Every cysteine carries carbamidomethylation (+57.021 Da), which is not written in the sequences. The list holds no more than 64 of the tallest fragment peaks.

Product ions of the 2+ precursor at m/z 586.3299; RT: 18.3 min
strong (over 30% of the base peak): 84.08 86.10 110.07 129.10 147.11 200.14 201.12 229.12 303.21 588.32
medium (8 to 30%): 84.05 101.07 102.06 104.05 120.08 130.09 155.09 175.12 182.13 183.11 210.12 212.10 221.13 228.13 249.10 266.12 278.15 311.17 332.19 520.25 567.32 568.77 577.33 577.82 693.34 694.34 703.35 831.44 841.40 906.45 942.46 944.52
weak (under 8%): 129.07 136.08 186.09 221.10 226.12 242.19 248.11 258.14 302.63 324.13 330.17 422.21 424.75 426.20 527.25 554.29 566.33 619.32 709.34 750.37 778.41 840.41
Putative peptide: QVIKDPNVMK
Estimated confidence: near certain
Theoretical neutral mass: 1170.6431 Da; Precursor error: +1.8 ppm; Share of listed intensity explained: 47%; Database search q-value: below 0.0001; Neutral mass: 1170.645 Da; Order taken from the database: Q1-V2, P6-V8
Identified fragments: 84.05: imm(Q-NH3); 84.08: imm(K-NH3); 86.10: imm(L/I); 101.07: a1; 104.05: imm(M); 129.10: y1-H2O; 130.09: y1-NH3; 147.11: y1; 200.14: a2; 210.12: b2-H2O; 228.13: b2; 278.15: y2; 311.17: internal PNV; 332.19: b6-H2O 2+; 426.20: internal DPNV; 566.33: b5-H2O; 567.32: b5-NH3; 577.33: p-H2O 2+; 577.82: p-NH3 2+; 588.32: y5; 703.35: y6; 778.41: b7-NH3; 831.44: y7; 944.52: y8

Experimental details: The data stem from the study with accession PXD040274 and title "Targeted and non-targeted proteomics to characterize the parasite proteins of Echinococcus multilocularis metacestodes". The sample material stems from Echinococcus multilocularis. Conditions of this sample: material: metacestode vesicle tissue; method: nanoLC C18, Q Exactive, data-dependent label-free. Digestion enzyme: trypsin. Fragmentation technique: HCD.